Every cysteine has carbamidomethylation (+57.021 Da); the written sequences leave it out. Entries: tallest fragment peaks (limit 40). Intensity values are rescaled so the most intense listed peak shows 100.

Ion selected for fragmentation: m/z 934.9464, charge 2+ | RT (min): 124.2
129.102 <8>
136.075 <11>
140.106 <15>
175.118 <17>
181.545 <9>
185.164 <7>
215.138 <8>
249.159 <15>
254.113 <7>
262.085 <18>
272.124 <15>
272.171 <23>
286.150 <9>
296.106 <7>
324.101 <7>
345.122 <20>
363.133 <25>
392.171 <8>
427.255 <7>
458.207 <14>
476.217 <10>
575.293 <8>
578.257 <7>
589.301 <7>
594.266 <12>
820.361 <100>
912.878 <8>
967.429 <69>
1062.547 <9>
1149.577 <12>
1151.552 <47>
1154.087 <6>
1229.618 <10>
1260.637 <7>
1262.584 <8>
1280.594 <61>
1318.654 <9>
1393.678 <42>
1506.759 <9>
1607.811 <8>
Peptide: TCTLLEK[+56.0262]FPETTGCR 90%
Mods: propionylation on K7 | Intensity explained: 70% | From protein: Aspartyl/asparaginyl beta-hydroxylase (ASPH, Q12797) | Location: 647-661 | Species: Homo sapiens | Observed mass: 1867.878 Da | Stretches of unproven order: T1-C2, P9-E10, G13-C14
Explained peaks: 820.361 (y7), 967.429 (y8), 1280.594 (y10), 1151.552 (y9), 1393.678 (y11), 363.133 (b3), 345.122 (b3-H2O), 262.085 (b2), 175.118 (y1), 458.207 (b4-H2O), 594.266 (y5), 476.217 (b4), 1506.759 (y12), 1607.811 (y13), 392.171 (y3), 1262.584 (y10-H2O), 215.138 (TL internal), 427.255 (LEK[+56.0262] internal), 589.301 (b5)

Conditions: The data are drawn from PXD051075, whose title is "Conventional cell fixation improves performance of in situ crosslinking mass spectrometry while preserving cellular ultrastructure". Species listed for the study: Escherichia coli and Homo sapiens. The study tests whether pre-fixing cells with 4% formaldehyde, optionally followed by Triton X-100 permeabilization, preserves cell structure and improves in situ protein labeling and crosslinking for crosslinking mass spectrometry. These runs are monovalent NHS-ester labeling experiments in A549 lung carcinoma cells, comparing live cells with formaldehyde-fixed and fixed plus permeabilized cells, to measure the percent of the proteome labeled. Experimental condition: strain: A549; material: cells; treatment: no fixation; dose: 1 mM labeling reagent; time: 30 min labeling; medium: Ham's F-12K with 10% FBS. Digestion protease: trypsin. Instrument: Orbitrap Eclipse; fragmentation: HCD.